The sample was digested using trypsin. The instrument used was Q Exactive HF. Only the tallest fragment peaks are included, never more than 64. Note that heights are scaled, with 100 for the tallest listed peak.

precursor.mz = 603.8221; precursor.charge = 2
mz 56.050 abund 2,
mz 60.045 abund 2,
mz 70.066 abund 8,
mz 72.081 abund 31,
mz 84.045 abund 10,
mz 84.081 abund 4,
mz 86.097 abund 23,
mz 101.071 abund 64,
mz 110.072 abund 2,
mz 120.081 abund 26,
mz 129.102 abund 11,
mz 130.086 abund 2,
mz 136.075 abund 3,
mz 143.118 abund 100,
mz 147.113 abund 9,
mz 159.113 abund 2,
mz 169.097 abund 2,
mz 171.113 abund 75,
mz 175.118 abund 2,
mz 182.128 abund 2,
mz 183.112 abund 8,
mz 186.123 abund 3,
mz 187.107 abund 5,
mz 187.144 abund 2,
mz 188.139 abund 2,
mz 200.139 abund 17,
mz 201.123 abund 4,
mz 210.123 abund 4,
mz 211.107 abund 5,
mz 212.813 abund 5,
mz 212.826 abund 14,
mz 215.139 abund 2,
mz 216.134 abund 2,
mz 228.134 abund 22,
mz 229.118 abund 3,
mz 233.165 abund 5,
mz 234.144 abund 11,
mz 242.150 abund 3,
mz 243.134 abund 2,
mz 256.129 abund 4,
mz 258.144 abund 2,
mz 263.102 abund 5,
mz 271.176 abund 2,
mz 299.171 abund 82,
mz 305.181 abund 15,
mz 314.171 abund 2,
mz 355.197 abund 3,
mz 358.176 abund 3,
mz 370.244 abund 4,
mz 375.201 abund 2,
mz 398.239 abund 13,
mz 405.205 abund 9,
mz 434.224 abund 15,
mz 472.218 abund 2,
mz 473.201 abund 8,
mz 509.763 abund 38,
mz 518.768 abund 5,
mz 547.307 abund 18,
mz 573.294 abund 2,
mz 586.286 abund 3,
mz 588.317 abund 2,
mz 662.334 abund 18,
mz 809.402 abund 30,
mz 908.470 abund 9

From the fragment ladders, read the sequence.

Neutral precursor mass: 1205.630 Da, from m/z 603.8221 at charge 2+.

The y series is read from the C-terminus and starts from water plus a proton (19.018):
y1 147.113: +128.095 = K
y2 234.144: +87.031 = S
y3 305.181: +71.037 = A
y4 434.224: +129.043 = E
y5 547.307: +113.083 = L/I
y6 662.334: +115.027 = D
y7 809.402: +147.068 = F
y8 908.470: +99.068 = V
What remains between the final y ion and the whole peptide (MH+)? 298.17 = a gap of unknown composition

The b series goes from the N-terminus, and its starting value is a proton (1.007):
b2 171.113: +170.106 = a gap consistent with A + V, or G + L/I
b3 299.171: +128.058 = Q
b4 398.239: +99.068 = V

These singly charged ions give only part of the sequence: [170.106]QVFDLEASK. I and L are not distinguished.

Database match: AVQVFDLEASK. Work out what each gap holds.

Gap 170.106 -> AV (170.106)
The peptide's calculated mass is 1205.629 Da.

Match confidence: 99%
Annotation:
S immonium 60.045
V immonium 72.081
E-H2O immonium 84.045
K-NH3 immonium 84.081
L/I immonium 86.097
Q immonium 101.071
F immonium 120.081
y1-H2O 129.102
y1-NH3 130.086
a2 143.118
y1 147.113
b2 171.113
VQ-CO internal 200.139
DL-CO internal 201.123
LE-CO internal 215.139
y2-H2O 216.134
VQ internal 228.134
DL internal 229.118
y2 234.144
LE internal 243.134
FD internal 263.102
a3 271.176
b3 299.171
y3 305.181
LEA internal 314.171
a4 370.244
QVF internal 375.201
b4 398.239
y7(2+) 405.205
y4 434.224
y9-H2O(2+) 509.763
y9(2+) 518.768
y5 547.307
y6 662.334
y7 809.402
y8 908.470